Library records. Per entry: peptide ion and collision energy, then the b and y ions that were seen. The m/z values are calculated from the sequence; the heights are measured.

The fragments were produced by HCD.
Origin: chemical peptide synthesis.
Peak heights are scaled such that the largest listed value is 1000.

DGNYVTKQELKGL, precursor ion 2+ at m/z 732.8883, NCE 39
(132.102,62) y(1)
(173.056,329) b(2)
(189.123,63) y(2)
(287.099,1000) b(3)
(317.218,420) y(3)
(430.302,76) y(4)
(450.162,337) b(4)
(549.230,55) b(5)
(559.345,43) y(5)
(650.278,32) b(6)
(687.404,44) y(6)
(778.373,18) b(7)
(815.499,59) y(7)
(906.432,70) b(8)
(916.546,108) y(8)
(1015.615,42) y(9)
(1035.474,76) b(9)
(1178.678,14) y(10)

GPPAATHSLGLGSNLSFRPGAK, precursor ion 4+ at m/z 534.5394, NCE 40
(147.113,419) y(1)
(155.081,653) b(2)
(252.134,94) b(3)
(275.171,71) y(3)
(316.661,111) b(7) 2+
(323.171,189) b(4)
(360.177,183) b(8) 2+
(372.224,279) y(4)
(381.716,72) y(7) 2+
(394.208,127) b(5)
(438.259,92) y(8) 2+
(445.230,121) b(10) 2+
(495.256,65) b(6)
(528.325,114) y(5)
(530.283,80) b(12) 2+
(567.307,171) y(11) 2+
(573.799,60) b(13) 2+
(632.315,76) b(7)
(652.359,88) y(13) 2+
(675.394,355) y(6)
(752.418,90) y(15) 2+
(762.426,1000) y(7)
(875.510,206) y(8)
(889.453,75) b(10)
(989.553,117) y(9)
(1076.585,96) y(10)
(1133.606,149) y(11)

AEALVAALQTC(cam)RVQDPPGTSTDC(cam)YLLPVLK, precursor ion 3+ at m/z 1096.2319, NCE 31
(147.113,81) y(1)
(201.087,445) b(2)
(260.197,278) y(2)
(272.124,930) b(3)
(285.205,30) y(5) 2+
(359.265,22) y(3)
(385.208,343) b(4)
(456.318,1000) y(4)
(484.277,153) b(5)
(555.314,121) b(6)
(569.402,131) y(5)
(626.351,111) b(7)
(682.486,41) y(6)
(739.435,46) b(8)
(782.408,39) y(14) 2+
(830.934,293) y(15) 2+
(845.549,18) y(7)
(939.481,13) b(18) 2+
(1005.580,54) y(8)
(1120.607,14) y(9)
(1128.572,23) b(11)
(1141.558,14) b(22) 2+
(1210.601,11) y(21) 2+
(1221.655,19) y(10)
(1274.630,17) y(22) 2+
(1284.673,37) b(12)
(1308.687,38) y(11)
(1383.741,28) b(13)
(1409.734,12) y(12)
(1466.756,20) y(13)
(1511.800,51) b(14)
(1563.809,46) y(14)
(1626.827,200) b(15)
(1660.861,144) y(15)

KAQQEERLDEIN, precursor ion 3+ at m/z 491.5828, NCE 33
(133.061,428) y(1)
(200.139,38) b(2)
(246.145,10) y(2)
(328.198,27) b(3)
(435.725,37) b(7) 2+
(456.257,10) b(4)
(492.267,108) b(8) 2+
(549.781,402) b(9) 2+
(585.299,17) b(5)
(614.302,1000) b(10) 2+
(670.844,129) b(11) 2+
(714.342,5) b(6)
(1098.554,8) b(9)
(1227.596,26) b(10)

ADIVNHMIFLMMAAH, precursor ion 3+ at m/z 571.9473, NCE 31
(156.077,1000) y(1)
(187.071,227) b(2)
(215.099,13) y(4) 2+
(227.114,415) y(2)
(280.620,59) y(5) 2+
(298.151,329) y(3)
(300.155,132) b(3)
(325.666,32) b(6) 2+
(337.162,33) y(6) 2+
(391.187,30) b(7) 2+
(399.224,26) b(4)
(410.696,14) y(7) 2+
(429.191,606) y(4)
(447.729,27) b(8) 2+
(513.267,14) b(5)
(521.263,28) b(9) 2+
(560.232,791) y(5)
(601.288,142) y(10) 2+
(650.326,214) b(6)
(658.309,149) y(11) 2+
(673.316,336) y(6)
(707.843,155) y(12) 2+
(708.845,50) b(12) 2+
(764.385,185) y(13) 2+
(781.366,388) b(7)
(820.384,293) y(7)
(821.899,92) y(14) 2+
(894.450,414) b(8)
(933.469,124) y(8)
(1041.519,336) b(9)
(1064.509,80) y(9)
(1154.603,76) b(10)
(1201.568,26) y(10)

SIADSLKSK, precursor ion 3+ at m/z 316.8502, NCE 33
(147.113,364) y(1)
(201.123,270) b(2)
(234.145,979) y(2)
(238.166,47) y(4) 2+
(281.682,269) y(5) 2+
(339.195,262) y(6) 2+
(362.240,994) y(3)
(374.714,49) y(7) 2+
(387.187,41) b(4)
(475.324,445) y(4)
(562.356,1000) y(5)
(677.383,691) y(6)
(748.420,148) y(7)

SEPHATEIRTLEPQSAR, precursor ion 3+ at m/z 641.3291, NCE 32
(175.119,142) y(1)
(217.082,114) b(2)
(279.653,26) y(5) 2+
(314.135,14) b(3)
(451.194,24) b(4)
(529.291,23) y(9) 2+
(558.299,170) y(5)
(585.833,292) y(10) 2+
(650.354,49) y(11) 2+
(682.844,27) b(12) 2+
(687.342,40) y(6)
(700.878,323) y(12) 2+
(736.397,1000) y(13) 2+
(800.426,19) y(7)
(804.926,398) y(14) 2+
(838.916,20) b(15) 2+
(853.453,582) y(15) 2+
(901.474,34) y(8)

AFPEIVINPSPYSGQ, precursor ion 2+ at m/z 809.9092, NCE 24
(147.076,260) y(1)
(204.098,224) y(2)
(219.113,31) b(2)
(291.130,208) y(3)
(316.166,19) b(3)
(445.208,123) b(4)
(454.193,20) y(4)
(551.246,659) y(5)
(558.292,272) b(5)
(638.278,103) y(6)
(657.361,570) b(6)
(735.331,956) y(7)
(770.445,486) b(7)
(849.374,1000) y(8)
(884.488,206) b(8)
(962.458,163) y(9)
(981.540,16) b(9)
(1061.526,159) y(10)
(1068.572,124) b(10)
(1165.625,7) b(11)
(1174.610,26) y(11)
(1328.688,82) b(12)
(1400.706,19) y(13)
(1415.721,62) b(13)
(1472.742,59) b(14)

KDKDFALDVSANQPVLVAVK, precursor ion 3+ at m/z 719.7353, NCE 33
(147.113,218) y(1)
(244.129,53) b(2)
(246.181,59) y(2)
(317.218,228) y(3)
(353.182,59) b(6) 2+
(363.250,135) y(7) 2+
(372.224,29) b(3)
(409.724,26) b(7) 2+
(416.287,181) y(4)
(467.237,234) b(8) 2+
(487.251,45) b(4)
(516.772,53) b(9) 2+
(529.371,181) y(5)
(560.288,61) b(10) 2+
(628.439,76) y(6)
(634.320,145) b(5)
(652.828,80) b(12) 2+
(705.357,143) b(6)
(716.857,95) b(13) 2+
(725.492,1000) y(7)
(818.441,154) b(7)
(853.551,102) y(8)
(933.468,210) b(8)
(967.594,186) y(9)
(1032.536,121) b(9)
(1038.631,80) y(10)
(1119.568,49) b(10)
(1125.663,123) y(11)
(1190.605,66) b(11)
(1304.648,42) b(12)

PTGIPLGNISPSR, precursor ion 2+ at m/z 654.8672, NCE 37
(175.119,24) y(1)
(199.108,109) b(2)
(256.129,357) b(3)
(262.151,2) y(2)
(337.185,6) y(6) 2+
(359.204,33) y(3)
(369.213,64) b(4)
(446.236,41) y(4)
(466.266,6) b(5)
(470.764,41) y(9) 2+
(559.320,19) y(5)
(673.363,19) y(6)
(730.384,98) y(7)
(843.468,57) y(8)
(940.521,1000) y(9)
(1053.605,13) y(10)
(1110.627,89) y(11)
(1211.674,52) y(12)

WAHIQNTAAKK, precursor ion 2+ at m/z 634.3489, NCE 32
(147.113,221) y(1)
(275.208,174) y(2)
(346.245,55) y(3)
(395.183,389) b(3)
(505.791,1000) y(9) 2+
(508.267,68) b(4)
(518.330,38) y(5)
(541.309,243) y(10) 2+
(632.373,125) y(6)
(636.325,56) b(5)
(750.368,45) b(6)
(760.431,282) y(7)
(851.416,46) b(7)
(873.515,379) y(8)
(993.490,141) b(9)
(1010.574,141) y(9)
(1121.585,35) b(10)

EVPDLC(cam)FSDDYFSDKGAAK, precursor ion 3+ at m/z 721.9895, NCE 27
(147.113,95) y(1)
(229.118,120) b(2)
(326.171,113) b(3)
(346.208,49) y(4)
(474.303,92) y(5)
(493.751,109) y(9) 2+
(652.294,153) y(12) 2+
(676.362,174) y(7)
(725.828,238) y(13) 2+
(805.843,457) y(14) 2+
(823.431,199) y(8)
(862.385,308) y(15) 2+
(919.899,304) y(16) 2+
(968.425,1000) y(17) 2+
(986.494,110) y(9)
(1101.521,60) y(10)
(1303.580,71) y(12)
(1450.649,99) y(13)

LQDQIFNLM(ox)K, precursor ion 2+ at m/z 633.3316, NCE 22
(147.113,95) y(1)
(242.150,806) b(2)
(294.148,116) y(2)
(357.177,214) b(3)
(407.232,91) y(3)
(455.247,5) y(7) 2+
(485.235,163) b(4)
(512.760,18) y(8) 2+
(521.275,240) y(4)
(576.790,232) y(9) 2+
(598.320,190) b(5)
(668.344,525) y(5)
(745.388,70) b(6)
(781.428,203) y(6)
(859.431,25) b(7)
(909.486,136) y(7)
(972.515,30) b(8)
(1024.513,1000) y(8)
(1119.550,41) b(9)
(1152.572,19) y(9)

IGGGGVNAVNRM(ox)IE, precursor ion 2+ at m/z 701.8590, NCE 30
(148.060,105) y(1)
(171.113,234) b(2)
(228.134,130) b(3)
(261.145,161) y(2)
(285.156,157) b(4)
(342.177,207) b(5)
(408.180,68) y(3)
(441.246,332) b(6)
(481.740,26) y(8) 2+
(498.273,173) b(11) 2+
(531.274,83) y(9) 2+
(555.289,161) b(7)
(559.785,11) y(10) 2+
(564.281,247) y(4)
(571.790,609) b(12) 2+
(588.296,56) y(11) 2+
(616.806,83) y(12) 2+
(626.326,178) b(8)
(628.332,168) b(13) 2+
(645.317,155) y(13) 2+
(678.324,794) y(5)
(725.394,75) b(9)
(777.392,562) y(6)
(839.437,24) b(10)
(848.429,464) y(7)
(962.472,1000) y(8)
(995.538,67) b(11)
(1061.541,118) y(9)
(1118.562,109) y(10)
(1142.573,78) b(12)
(1175.584,56) y(11)
(1232.605,100) y(12)
(1255.658,12) b(13)
(1289.627,231) y(13)